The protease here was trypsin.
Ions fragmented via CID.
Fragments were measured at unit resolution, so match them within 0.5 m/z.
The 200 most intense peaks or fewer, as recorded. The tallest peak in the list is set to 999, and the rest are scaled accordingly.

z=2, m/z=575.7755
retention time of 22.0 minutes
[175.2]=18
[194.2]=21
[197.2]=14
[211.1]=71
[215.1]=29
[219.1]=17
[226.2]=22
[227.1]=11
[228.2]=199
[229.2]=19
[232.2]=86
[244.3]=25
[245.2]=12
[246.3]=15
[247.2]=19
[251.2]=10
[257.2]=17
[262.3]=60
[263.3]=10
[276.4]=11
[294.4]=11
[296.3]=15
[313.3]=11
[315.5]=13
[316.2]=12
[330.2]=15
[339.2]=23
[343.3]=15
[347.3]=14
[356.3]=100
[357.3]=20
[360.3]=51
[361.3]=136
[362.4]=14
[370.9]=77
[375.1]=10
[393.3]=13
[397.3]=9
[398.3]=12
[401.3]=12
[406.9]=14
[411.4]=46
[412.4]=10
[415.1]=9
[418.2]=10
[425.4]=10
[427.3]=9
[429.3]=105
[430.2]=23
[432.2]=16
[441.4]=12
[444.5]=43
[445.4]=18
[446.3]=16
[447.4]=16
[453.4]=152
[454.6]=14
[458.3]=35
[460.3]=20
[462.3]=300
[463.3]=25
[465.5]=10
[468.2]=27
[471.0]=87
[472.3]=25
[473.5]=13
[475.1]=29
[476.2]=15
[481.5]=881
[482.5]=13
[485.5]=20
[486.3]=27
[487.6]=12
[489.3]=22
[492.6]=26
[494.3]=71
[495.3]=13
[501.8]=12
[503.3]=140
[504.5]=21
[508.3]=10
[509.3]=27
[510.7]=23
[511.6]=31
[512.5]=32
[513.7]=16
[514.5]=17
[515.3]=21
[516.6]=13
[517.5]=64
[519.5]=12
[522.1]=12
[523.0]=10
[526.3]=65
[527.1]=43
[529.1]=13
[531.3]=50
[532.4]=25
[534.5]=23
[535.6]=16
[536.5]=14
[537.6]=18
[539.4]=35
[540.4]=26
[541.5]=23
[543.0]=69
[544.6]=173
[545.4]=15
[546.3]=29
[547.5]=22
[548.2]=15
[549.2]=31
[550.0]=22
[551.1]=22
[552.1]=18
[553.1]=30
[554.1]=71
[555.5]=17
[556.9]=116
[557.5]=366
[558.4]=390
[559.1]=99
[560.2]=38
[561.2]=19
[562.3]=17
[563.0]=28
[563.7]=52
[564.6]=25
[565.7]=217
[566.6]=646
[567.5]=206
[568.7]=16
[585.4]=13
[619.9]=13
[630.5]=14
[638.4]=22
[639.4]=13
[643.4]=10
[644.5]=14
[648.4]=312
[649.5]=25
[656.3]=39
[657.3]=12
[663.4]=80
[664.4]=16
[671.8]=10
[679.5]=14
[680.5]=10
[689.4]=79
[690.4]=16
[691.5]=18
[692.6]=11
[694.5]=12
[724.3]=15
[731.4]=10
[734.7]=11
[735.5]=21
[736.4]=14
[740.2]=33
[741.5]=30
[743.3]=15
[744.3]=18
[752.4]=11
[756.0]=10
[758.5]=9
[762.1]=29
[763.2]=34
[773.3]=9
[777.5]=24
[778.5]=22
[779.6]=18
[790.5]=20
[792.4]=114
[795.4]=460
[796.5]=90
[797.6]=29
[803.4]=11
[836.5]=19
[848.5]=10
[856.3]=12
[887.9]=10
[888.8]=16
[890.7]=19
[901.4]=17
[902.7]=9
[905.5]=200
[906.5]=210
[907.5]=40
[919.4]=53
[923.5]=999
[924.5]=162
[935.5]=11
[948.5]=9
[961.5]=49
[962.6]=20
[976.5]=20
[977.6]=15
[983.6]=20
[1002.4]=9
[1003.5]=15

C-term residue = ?
That is arginine (R).

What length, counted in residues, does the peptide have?
It contains 10 residues.

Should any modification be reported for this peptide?
No modification to report.

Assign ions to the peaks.
232.2: y2, 361.3: y3, 462.3: y4, 648.4: y6, 795.4: y7, 923.5: y8, 228.2: b2, 356.3: b3, 503.3: b4, 689.4: b6, 790.5: b7, 976.5: b9, 215.1: y2-NH3, 905.5: y8-H2O, 906.5: y8-NH3, 453.4: y8-H2O++, 211.1: b2-NH3, 339.2: b3-NH3, 486.3: b4-NH3, 566.6: precursor-H2O++, 357.3: b3 isotope, 362.4: y3 isotope, 463.3: y4 isotope, 504.5: b4 isotope, 649.5: y6 isotope, 690.4: b6 isotope, 796.5: y7 isotope, 907.5: y8-NH3 isotope, 924.5: y8 isotope, 977.6: b9 isotope

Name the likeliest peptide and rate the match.
VQQFADTEGR, very strong

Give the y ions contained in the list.
y2, y3, y4, y6, y7 and y8.

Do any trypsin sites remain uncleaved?
None.

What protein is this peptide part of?
methylmalonyl-CoA mutase (A0A8W8MDF6), residues 599 to 608 (not unique: other genes encoding it, 2).

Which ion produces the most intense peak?
m/z 923.5 is identified as y8, representing the last 8 residues (QFADTEGR), charge 1+.